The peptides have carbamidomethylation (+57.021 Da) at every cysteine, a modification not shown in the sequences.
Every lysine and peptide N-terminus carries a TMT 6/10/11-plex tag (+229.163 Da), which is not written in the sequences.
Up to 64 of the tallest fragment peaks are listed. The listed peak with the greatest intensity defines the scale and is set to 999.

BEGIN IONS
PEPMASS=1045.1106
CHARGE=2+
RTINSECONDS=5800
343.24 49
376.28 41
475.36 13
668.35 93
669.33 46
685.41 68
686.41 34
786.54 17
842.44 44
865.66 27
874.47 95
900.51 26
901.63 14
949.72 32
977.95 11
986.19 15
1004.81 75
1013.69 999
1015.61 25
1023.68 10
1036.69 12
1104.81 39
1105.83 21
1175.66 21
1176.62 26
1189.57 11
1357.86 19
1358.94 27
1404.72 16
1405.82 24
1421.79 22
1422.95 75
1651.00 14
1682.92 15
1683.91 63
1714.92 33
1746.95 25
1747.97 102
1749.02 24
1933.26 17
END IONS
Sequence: IPLDM(ox)VAGFNTPLVK
Probability: 99%
Alternatives: none close
Share of listed intensity explained: 27% | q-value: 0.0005 | Source protein: BPI fold-containing family B member 1 (BPIFB1, Q8TDL5) | Taxon: Homo sapiens | Precursor neutral mass: 2088.207 Da | Residues whose order the peaks leave open: P2-D4, M5-V6, G8-F9, P12-L13
Annotated peaks:
343.24 b_1+
376.28 y_1+
475.36 y_2+
668.35 b_4+
669.33 b_4+ iso1
685.41 y_4+
686.41 y_4+ iso1
786.54 y_5+
874.47 y_14++
900.51 y_6+
901.63 y_6+ iso1
1104.81 y_8+
1105.83 y_8+ iso1
1175.66 y_9+
1189.57 b_9+
1421.79 y_11+
1746.95 y_14+

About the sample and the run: The sample material stems from Homo sapiens. Sample details: material: bronchoalveolar lavage fluid supernatant; mixed groups: active TB pretreatment and end of treatment in one TMT set; extract: albumin and IgG depleted, C18 StageTip fractionated peptides; fraction: fraction 9. Proteins were cut into peptides with trypsin. Acquisition: CID on Orbitrap Fusion Lumos. Fragments were measured at unit resolution, so match them within 0.5 m/z.